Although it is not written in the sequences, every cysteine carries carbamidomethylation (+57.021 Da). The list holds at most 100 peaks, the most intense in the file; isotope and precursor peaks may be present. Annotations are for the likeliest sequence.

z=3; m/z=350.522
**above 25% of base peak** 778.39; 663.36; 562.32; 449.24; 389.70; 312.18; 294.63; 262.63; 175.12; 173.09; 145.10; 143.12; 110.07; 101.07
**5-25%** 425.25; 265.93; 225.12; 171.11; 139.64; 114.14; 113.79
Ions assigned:
175.12,y1
312.18,y2
449.24,y3
225.12,y3(2+)
562.32,y4
663.36,y5
778.39,y6
389.70,y6(2+)
173.09,b2
145.10,a2
143.12,internal-AV-28
171.11,internal-AV
110.07,Imm-H
Candidates:
#1 TAVDTIHHR | 99%
Mods: none
Molecular formula: C44H72N16O14
Backbone bonds with an ion: 7 of 8
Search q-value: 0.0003
Precursor neutral mass: 1048.544 Da

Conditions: Proteins were subjected to digestion with trypsin. Fragmentation | HCD.